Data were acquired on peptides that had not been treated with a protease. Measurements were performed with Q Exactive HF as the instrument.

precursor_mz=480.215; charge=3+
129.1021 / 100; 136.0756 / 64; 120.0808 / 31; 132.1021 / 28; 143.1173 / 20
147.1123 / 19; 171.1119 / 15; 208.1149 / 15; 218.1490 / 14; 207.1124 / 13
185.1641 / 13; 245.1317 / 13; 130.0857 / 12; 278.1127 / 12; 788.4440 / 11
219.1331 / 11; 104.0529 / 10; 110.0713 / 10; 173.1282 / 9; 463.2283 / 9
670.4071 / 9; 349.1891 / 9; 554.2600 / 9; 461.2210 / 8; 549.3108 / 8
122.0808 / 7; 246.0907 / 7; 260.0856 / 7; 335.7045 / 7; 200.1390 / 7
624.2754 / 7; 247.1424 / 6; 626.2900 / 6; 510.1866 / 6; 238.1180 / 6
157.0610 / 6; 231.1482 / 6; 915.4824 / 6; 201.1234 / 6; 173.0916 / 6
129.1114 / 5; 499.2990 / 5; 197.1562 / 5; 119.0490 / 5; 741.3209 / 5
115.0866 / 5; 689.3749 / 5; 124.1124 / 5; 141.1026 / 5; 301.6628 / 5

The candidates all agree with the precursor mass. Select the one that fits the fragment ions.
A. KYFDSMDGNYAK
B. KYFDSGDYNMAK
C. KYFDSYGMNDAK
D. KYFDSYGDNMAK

Candidate B. Matching b and y ions: 3 for A, 7 for B, 3 for C and 5 for D.

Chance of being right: 99%
What each peak is: 129.1021 y1-H2O+, 136.0756 imm. Y, 120.0808 imm. F, 147.1123 y1+, 218.1490 y2+, 130.0857 y1-NH3+, 104.0529 imm. M, 463.2283 y4+, 349.1891 y3+, 554.2600 b4+, 260.0856 internal DSG, 200.1390 y2-H2O+, 626.2900 y5+, 201.1234 y2-NH3+, 741.3209 y6+